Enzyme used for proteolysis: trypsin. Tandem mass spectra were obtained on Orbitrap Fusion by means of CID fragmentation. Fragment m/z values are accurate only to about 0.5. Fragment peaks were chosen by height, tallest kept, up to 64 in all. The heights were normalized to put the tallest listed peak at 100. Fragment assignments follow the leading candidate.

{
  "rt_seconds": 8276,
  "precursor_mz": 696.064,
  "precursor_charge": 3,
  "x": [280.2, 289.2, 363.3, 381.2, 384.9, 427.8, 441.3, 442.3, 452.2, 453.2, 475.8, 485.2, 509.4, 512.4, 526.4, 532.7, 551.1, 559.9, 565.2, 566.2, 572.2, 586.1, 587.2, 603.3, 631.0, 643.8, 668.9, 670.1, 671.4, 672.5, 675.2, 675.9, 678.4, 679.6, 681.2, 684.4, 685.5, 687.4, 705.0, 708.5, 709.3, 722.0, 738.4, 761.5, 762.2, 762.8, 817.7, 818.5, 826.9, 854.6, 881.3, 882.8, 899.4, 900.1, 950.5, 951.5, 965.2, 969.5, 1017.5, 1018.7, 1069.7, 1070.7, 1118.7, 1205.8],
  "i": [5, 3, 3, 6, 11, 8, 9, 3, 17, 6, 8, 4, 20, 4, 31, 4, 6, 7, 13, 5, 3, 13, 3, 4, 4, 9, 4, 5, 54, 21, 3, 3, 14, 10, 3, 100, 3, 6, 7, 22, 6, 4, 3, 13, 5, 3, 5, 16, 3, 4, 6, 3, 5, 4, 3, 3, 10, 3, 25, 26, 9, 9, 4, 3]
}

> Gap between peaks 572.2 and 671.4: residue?
Delta = 99.2; match: valine (V) (residue mass 99.1).

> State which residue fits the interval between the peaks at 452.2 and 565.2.
The gap comes to 113.0. The residue that fits is leucine or isoleucine (L/I), residue mass 113.1.

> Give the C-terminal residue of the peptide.
Residue: arginine (R).

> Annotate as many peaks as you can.
289.2 [y2]; 452.2 [y3]; 565.2 [y4]; 678.4 [y5]; 1017.5 [y8]; 509.4 [y8^2]; 1118.7 [y9]; 559.9 [y9^2]; 1205.8 [y10]; 603.3 [y10^2]; 708.5 [y12^2]; 572.2 [b4]; 671.4 [b5]; 384.9 [b6^2]; 441.3 [b7^2]; 1069.7 [b9]; 705.0 [b12^2]; 761.5 [b13^2]; 950.5 [b8-H2O]; 526.4 [b9-H2O^2]; 453.2 [y3 isotope]; 566.2 [y4 isotope]; 672.5 [b5 isotope]

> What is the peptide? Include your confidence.
(+229.16)-VADGVPLSTPEILLYNR
Confidence: 99%

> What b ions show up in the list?
b4, b5, b6, b7, b9, b12 and b13.

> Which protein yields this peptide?
Gamma-tubulin ring complex protein (PAPYR_12454, A0ABQ8U1U4), residues 28 to 44.

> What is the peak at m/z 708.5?
That peak, m/z 708.5, is y12^2: the last 12 residues (PLSTPEILLYNR), charge 2+.

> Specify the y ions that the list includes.
y2, y3, y4, y5, y8, y9, y10 and y12.